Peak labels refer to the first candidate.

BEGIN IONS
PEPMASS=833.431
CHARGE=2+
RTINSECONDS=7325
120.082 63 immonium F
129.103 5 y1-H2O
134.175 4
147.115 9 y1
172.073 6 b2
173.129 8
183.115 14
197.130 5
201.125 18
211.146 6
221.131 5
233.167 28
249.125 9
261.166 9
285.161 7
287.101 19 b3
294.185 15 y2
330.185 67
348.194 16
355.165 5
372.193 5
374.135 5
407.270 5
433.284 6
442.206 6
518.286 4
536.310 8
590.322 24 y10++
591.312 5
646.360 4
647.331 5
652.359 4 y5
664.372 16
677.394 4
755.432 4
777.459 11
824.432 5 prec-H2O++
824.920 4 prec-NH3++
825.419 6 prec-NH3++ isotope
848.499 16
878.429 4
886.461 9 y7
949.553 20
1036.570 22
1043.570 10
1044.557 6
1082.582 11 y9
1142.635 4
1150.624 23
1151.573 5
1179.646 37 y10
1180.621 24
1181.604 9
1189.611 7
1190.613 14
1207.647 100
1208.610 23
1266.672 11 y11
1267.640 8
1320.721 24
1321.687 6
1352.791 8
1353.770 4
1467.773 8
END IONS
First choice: GNDLSPPVSFNLMFK
Confidence: 98%
PTMs: none
Monoisotopic mass: 1664.8232 Da
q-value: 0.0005
Protein's organism: Homo sapiens
Measured neutral mass: 1664.847 Da
Residues the ladder does not order: G1-N2, P7-V8, S9-F10, N11-M13

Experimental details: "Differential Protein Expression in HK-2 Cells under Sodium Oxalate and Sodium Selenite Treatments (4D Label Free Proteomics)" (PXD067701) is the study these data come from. Derived from Homo sapiens. Enzyme used for proteolysis: trypsin. The spectra come from Q Exactive, and fragmentation was by HCD.